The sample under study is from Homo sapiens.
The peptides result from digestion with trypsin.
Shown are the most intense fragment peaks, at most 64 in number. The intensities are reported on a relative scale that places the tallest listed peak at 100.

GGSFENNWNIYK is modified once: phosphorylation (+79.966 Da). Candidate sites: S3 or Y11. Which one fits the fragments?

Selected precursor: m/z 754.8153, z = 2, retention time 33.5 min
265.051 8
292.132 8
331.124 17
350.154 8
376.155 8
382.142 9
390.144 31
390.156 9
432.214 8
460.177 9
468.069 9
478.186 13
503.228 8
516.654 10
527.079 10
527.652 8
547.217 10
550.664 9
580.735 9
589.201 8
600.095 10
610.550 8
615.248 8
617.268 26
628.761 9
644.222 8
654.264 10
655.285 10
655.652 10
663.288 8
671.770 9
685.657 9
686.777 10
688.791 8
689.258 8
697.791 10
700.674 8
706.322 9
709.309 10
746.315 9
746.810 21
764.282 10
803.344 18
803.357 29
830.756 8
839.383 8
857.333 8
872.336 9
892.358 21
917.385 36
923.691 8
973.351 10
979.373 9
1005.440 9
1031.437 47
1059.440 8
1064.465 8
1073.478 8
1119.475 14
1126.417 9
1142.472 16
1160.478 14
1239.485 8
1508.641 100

The modified site is Y11, giving GGSFENNWNIY(ph)K. Placement on Y11 fits y2 at 390.144, y6 at 917.385 and y7 at 1031.437; placement on S3 does not.

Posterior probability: 0.99
Annotation: {"y7": 1031.44, "y6": 917.39, "y2": 390.14, "y4": 617.27, "b8": 892.36, "y5": 803.34, "y8-H2O": 1142.47, "b10": 1119.48, "y8": 1160.48, "b5": 478.19, "y9++": 654.26, "y10++": 697.79, "p-NH3++": 746.32, "b5-H2O": 460.18, "y8++": 580.74, "y10-H2O++": 688.79, "y3": 503.23, "b7-NH3": 689.26}